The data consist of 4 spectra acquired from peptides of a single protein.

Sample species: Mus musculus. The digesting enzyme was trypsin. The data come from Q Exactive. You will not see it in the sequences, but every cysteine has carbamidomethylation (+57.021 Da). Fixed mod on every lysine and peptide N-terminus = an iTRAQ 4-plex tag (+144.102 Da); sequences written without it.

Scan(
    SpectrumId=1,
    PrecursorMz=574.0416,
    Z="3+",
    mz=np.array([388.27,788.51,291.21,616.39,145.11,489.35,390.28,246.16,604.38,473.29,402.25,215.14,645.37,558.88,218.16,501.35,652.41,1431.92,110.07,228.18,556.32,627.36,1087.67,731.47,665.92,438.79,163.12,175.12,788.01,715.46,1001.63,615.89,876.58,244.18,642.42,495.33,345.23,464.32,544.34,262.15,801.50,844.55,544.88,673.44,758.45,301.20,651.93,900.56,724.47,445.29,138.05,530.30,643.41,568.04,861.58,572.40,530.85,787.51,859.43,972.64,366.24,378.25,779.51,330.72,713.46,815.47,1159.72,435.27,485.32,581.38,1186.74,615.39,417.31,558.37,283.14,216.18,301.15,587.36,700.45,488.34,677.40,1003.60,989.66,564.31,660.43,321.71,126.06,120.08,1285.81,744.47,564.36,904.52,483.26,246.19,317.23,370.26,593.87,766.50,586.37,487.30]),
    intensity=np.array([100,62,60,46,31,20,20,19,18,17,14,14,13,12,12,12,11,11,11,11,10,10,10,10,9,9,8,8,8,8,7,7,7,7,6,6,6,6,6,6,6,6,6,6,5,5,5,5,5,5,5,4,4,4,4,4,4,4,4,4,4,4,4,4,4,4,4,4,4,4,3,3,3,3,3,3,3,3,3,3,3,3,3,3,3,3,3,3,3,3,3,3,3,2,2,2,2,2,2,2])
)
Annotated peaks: 291.21 (y1 +K); 390.28 (y2 +V); 489.35 (y3 +V); 604.38 (y4 +D); 876.58 (y5 +K); 438.79 (y5^2); 989.66 (y6 +L); 495.33 (y6^2); 530.85 (y7^2 +A); 581.38 (y8^2 +T); 652.41 (y10^2 +AA); 417.31 (b1 +K); 488.34 (b2 +A); 660.43 (b4 +AT); 330.72 (b4^2); 731.47 (b5 +A); 366.24 (b5^2); 844.55 (b6 +L); 558.88 (b7^2 +K); 616.39 (b8^2 +D); 665.92 (b9^2 +V); 715.46 (b10^2 +V); 586.37 (y4-18); 972.64 (y6-17); 1285.81 (y10-18); 642.42 (b4-18); 321.71 (b4-18^2); 713.46 (b5-18); 568.04 (precursor-18^3); 487.30 (KDV internal); 558.37 (TALK internal); 145.11 (whole tag)
Shortlist:
1. KAATALKDVVK, probability 0.99

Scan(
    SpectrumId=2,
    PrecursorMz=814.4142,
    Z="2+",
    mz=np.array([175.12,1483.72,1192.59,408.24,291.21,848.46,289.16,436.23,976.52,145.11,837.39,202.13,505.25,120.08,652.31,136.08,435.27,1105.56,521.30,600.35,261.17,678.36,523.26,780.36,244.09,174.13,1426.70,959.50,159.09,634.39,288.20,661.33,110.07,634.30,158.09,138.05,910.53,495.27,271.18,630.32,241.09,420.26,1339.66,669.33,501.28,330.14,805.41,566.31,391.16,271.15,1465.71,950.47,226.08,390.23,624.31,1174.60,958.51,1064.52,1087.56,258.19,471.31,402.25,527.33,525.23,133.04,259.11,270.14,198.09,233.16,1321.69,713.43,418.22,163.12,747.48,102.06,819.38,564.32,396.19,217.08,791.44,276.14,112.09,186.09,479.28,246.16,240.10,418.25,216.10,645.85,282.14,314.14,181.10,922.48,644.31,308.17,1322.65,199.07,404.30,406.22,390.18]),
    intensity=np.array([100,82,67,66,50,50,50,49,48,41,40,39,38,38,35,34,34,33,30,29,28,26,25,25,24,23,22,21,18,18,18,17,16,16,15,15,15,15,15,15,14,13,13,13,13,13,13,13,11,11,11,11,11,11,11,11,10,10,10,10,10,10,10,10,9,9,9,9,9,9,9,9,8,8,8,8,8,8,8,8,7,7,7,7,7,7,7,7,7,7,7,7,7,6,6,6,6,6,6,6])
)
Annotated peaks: 175.12 (y1 +R); 288.20 (y2 +L); 435.27 (y3 +F); 564.32 (y4 +E); 678.36 (y5 +N); 791.44 (y6 +I); 848.46 (y7 +G); 976.52 (y8 +Q); 1105.56 (y9 +E); 1192.59 (y10 +S); 1339.66 (y11 +F); 1426.70 (y12 +S); 202.13 (b1 +G); 289.16 (b2 +S); 436.23 (b3 +F); 523.26 (b4 +S); 652.31 (b5 +E); 780.36 (b6 +Q); 837.39 (b7 +G); 950.47 (b8 +I); 1064.52 (b9 +N); 158.09 (y1-17); 271.18 (y2-17); 418.25 (y3-17); 661.33 (y5-17); 958.51 (y8-18); 959.50 (y8-17); 1087.56 (y9-18); 1322.65 (y11-17); 271.15 (b2-18); 418.22 (b3-18); 505.25 (b4-18); 634.30 (b5-18); 819.38 (b7-18); 174.13 (a1); 261.17 (a2); 408.24 (a3); 495.27 (a4); 624.31 (a5); 922.48 (a8); 805.41 (precursor-18^2); 186.09 (QG internal); 199.07 (SE-18 internal); 216.10 (NE-28 internal); 217.08 (SE internal); 226.08 (NE-18 internal); 244.09 (NE internal); 391.16 (NEF internal); 102.06 (immonium E); 112.09 (immonium R-17); 120.08 (immonium F); 145.11 (whole tag)
Shortlist:
1. GSFSEQGINEFLR, probability 0.99

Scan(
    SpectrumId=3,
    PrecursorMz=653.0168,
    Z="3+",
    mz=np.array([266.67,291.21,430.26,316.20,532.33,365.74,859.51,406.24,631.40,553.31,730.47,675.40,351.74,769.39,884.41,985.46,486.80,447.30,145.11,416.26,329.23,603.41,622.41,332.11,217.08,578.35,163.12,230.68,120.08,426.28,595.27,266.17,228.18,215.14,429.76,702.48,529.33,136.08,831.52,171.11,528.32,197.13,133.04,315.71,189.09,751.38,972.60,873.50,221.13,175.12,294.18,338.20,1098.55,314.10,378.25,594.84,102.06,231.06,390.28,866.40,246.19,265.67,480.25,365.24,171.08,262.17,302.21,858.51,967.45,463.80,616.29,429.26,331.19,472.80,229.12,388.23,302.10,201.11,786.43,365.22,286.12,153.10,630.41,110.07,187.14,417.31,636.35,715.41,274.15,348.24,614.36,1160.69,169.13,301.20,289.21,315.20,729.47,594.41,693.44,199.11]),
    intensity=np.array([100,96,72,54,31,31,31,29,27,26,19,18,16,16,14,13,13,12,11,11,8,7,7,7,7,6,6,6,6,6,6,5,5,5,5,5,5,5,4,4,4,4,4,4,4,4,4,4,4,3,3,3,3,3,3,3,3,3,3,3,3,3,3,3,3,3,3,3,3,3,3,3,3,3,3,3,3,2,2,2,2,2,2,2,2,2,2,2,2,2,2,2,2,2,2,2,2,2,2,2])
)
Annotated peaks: 291.21 (y1 +K); 406.24 (y2 +D); 553.31 (y3 +F); 769.39 (y5 +DT); 884.41 (y6 +D); 985.46 (y7 +T); 1098.55 (y8 +L); 417.31 (b1 +K); 532.33 (b2 +D); 266.67 (b2^2); 631.40 (b3 +V); 316.20 (b3^2); 730.47 (b4 +V); 365.74 (b4^2); 859.51 (b5 +E); 430.26 (b5^2); 972.60 (b6 +L); 486.80 (b6^2); 594.84 (b8^2 +TD); 388.23 (y2-18); 636.35 (y4-18); 751.38 (y5-18); 866.40 (y6-18); 967.45 (y7-18); 528.32 (b7-18^2); 603.41 (a3); 702.48 (a4); 831.52 (a5); 187.14 (LT-28 internal); 189.09 (TD-28 internal); 197.13 (LT-18 internal); 215.14 (LT internal); 217.08 (TD internal); 229.12 (VE internal); 231.06 (DD internal); 314.10 (TDD-18 internal); 332.11 (TDD internal); 102.06 (immonium E); 120.08 (immonium F); 145.11 (whole tag)
Shortlist:
1. KDVVELTDDTFDK, probability 0.90

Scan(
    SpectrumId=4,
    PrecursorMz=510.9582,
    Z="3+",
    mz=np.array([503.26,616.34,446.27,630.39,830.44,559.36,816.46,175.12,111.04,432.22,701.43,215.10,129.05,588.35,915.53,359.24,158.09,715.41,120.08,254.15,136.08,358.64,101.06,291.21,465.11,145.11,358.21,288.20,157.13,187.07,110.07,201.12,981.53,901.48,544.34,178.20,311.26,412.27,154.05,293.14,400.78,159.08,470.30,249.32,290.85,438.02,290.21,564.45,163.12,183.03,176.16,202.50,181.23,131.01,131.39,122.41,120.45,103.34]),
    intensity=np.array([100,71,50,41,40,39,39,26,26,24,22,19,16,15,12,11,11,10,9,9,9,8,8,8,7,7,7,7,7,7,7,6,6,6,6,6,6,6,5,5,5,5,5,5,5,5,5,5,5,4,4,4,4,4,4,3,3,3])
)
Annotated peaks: 175.12 (y1 +R); 288.20 (y2 +L); 359.24 (y3 +A); 446.27 (y4 +S); 559.36 (y5 +L); 630.39 (y6 +A); 701.43 (y7 +A); 816.46 (y8 +D); 915.53 (y9 +V); 432.22 (b3 +TGE); 503.26 (b4 +A); 616.34 (b5 +I); 715.41 (b6 +V); 830.44 (b7 +D); 901.48 (b8 +A); 158.09 (y1-17); 588.35 (a5); 159.08 (SA internal); 187.07 (GE internal); 201.12 (LS internal); 215.10 (VD internal); 145.11 (whole tag)
Shortlist:
1. TGEAIVDAALSALR, probability 0.99

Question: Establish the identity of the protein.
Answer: Protein disulfide-isomerase A6 (Pdia6, Q922R8).

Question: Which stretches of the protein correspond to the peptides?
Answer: KAATALKDVVK (67-77), TGEAIVDAALSALR (119-132), KDVVELTDDTFDK (160-172), GSFSEQGINEFLR (374-386).

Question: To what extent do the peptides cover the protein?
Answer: The peptides cover 51 of the 440 residues, i.e. 12%.